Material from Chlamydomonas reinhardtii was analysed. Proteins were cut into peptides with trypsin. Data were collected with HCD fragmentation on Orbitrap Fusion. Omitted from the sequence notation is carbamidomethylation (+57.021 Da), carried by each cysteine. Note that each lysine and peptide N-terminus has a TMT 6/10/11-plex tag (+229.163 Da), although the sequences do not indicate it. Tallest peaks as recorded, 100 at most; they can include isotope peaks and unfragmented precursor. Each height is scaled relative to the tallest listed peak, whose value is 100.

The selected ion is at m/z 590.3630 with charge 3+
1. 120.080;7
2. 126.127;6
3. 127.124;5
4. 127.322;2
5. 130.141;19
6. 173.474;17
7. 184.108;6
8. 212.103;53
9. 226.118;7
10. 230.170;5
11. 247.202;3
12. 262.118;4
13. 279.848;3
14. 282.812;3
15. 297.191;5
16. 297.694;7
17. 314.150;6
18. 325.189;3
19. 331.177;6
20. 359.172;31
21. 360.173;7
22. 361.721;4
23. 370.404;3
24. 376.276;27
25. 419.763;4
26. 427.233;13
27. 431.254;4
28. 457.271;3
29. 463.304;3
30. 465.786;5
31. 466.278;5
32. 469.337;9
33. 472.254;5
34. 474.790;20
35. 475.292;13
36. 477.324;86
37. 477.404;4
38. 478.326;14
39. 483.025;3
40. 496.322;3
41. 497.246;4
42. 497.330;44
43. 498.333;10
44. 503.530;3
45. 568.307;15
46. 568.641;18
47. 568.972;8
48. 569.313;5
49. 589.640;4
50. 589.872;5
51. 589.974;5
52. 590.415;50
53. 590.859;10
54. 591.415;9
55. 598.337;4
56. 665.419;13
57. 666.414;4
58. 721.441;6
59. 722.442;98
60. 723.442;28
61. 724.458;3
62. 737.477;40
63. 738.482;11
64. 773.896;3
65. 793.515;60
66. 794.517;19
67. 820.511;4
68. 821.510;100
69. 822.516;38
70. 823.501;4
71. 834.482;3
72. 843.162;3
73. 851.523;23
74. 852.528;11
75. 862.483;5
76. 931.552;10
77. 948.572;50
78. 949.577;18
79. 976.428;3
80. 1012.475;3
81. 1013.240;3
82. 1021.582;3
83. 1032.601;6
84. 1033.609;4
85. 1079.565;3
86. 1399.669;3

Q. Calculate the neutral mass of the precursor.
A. Result 1768.067 Da; calc: (m/z − 1.00728) × 3.

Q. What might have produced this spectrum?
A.
  GPIPAGVPNFLTK	0.99

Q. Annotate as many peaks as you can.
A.
Imm-F: 120.080
reporter ion: 126.127
reporter ion: 127.124
reporter ion: 130.141
internal PN-CO: 184.108
internal PN: 212.103
internal PAG: 226.118
cleaved tag: 230.170
internal NF: 262.118
internal PAGV: 325.189
internal PNF: 359.172
internal PNF+i: 360.173
y(1): 376.276
y(6)-H2O(2+): 465.786
y(6)-NH3(2+): 466.278
a(3): 469.337
internal PNFL: 472.254
y(6)(2+): 474.790
y(6)(2+)+i: 475.292
y(2): 477.324
y(2)+i: 478.326
b(3): 497.330
b(3)+i: 498.333
b(5): 665.419
b(6): 722.442
b(6)+i: 723.442
y(4): 737.477
y(4)+i: 738.482
a(7): 793.515
a(7)+i: 794.517
b(7): 821.510
b(7)+i: 822.516
y(5): 851.523
y(5)+i: 852.528
y(6)-NH3: 931.552
y(6): 948.572
y(6)+i: 949.577
b(9): 1032.601
b(9)+i: 1033.609